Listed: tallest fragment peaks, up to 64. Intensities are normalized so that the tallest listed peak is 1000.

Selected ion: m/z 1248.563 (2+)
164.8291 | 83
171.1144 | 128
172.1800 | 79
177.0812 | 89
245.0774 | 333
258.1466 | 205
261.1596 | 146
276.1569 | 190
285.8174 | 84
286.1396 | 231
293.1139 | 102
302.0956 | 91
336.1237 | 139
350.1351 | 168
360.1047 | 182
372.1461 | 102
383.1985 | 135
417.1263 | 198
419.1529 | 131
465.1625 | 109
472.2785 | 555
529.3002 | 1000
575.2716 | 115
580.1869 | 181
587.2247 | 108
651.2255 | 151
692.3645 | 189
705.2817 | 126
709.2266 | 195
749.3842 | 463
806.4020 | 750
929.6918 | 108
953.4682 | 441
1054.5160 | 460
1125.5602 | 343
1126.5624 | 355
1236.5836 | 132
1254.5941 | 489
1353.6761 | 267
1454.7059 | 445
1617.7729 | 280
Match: AVDEDGYEYTVEATFGGYGPVEK [99%]
Modified residues: none
Backbone bonds with an ion: 16 of 22
Stretches of unproven order: A1-V2, E4-G6, Y7-E8, P20-V21, E22-K23
Ion assignments: 276.1569: y2 +EK; 472.2785: y4 +PV; 529.3002: y5 +G; 692.3645: y6 +Y; 749.3842: y7 +G; 806.4020: y8 +G; 953.4682: y9 +F; 1054.5160: y10 +T; 1125.5602: y11 +A; 1254.5941: y12 +E; 1353.6761: y13 +V; 1454.7059: y14 +T; 1617.7729: y15 +Y; 171.1144: b2 +AV; 286.1396: b3 +D; 587.2247: b6 +EDG; 1236.5836: y12-H2O; 258.1466: a3; 245.0774: internal DE; 293.1139: internal YE; 350.1351: internal GYE; 360.1047: internal DED; 417.1263: internal DEDG; 465.1625: internal EDGY; 1126.5624: y11 iso1

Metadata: Coral skeleton with tissue was lysed in 5% SDS by brushing and tip sonication, then reduced (DTT), alkylated (CAA) and trypsin-digested on micro S-traps; label-free bottom-up LC-MS/MS on an Orbitrap Fusion Lumos. The sample: organism: Pseudodiploria clivosa; material: coral nubbin (tissue with skeleton). For digestion, trypsin was used. Instrument = Orbitrap Fusion Lumos.